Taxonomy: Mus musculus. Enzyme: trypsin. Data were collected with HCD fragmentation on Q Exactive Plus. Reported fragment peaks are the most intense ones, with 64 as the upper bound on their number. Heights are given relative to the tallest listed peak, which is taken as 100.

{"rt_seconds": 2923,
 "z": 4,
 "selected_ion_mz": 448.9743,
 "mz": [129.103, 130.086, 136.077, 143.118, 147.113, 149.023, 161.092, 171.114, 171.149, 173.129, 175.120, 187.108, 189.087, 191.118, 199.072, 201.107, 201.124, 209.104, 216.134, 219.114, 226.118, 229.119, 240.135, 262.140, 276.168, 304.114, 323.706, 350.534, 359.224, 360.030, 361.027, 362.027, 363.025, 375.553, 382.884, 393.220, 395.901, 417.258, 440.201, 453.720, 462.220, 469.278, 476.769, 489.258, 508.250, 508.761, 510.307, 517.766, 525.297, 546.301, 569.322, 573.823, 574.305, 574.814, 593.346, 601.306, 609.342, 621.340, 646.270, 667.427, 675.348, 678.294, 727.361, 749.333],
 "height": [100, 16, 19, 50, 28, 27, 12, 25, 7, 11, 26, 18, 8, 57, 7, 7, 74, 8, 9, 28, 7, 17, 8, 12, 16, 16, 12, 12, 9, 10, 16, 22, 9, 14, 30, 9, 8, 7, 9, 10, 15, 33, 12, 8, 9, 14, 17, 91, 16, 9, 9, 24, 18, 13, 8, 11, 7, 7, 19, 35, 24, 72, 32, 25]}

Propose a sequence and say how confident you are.
TSDVNEIGSSKEENRK (99%)

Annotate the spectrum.
129.103 is y1-H2O | 130.086 is y1-NH3 | 147.113 is y1 | 161.092 is a2 | 189.087 is b2 | 304.114 is b3 | 393.220 is y6-H2O++ | 417.258 is y3 | 489.258 is y8++ | 508.761 is y9-H2O++ | 517.766 is y9++ | 546.301 is y4 | 574.305 is y10++ | 646.270 is b6 | 675.348 is y5

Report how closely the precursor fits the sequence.
The error is +4.6 ppm relative to the theoretical m/z of 448.9722.